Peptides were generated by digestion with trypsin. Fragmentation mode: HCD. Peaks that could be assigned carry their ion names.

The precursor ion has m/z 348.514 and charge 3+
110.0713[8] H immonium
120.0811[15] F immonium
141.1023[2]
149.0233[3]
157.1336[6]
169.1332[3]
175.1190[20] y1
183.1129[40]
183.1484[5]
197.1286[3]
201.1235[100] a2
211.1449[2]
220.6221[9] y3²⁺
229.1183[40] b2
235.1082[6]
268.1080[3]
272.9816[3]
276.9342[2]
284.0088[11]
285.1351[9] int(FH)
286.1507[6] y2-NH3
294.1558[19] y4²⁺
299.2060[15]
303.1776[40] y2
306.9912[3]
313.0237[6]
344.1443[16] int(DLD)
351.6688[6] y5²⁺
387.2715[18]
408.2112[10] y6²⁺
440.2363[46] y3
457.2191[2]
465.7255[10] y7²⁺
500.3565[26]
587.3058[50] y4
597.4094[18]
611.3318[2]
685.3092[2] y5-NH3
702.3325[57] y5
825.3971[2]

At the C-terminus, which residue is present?
Arginine (R)

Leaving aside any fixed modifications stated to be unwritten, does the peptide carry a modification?
The answer is no.

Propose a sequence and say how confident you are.
LDLDFHQR
Confidence: 99%

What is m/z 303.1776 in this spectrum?
m/z 303.1776 is assigned as y2, that is, the last 2 residues (QR), charge 1+.

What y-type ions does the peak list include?
y1, y2, y3, y4, y5, y6 and y7.

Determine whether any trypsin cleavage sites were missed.
No missed cleavages.

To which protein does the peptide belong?
Zinc finger protein 224 (ZNF224, Q9NZL3), residues 441 to 448; the same sequence is also encoded elsewhere (other genes: 1).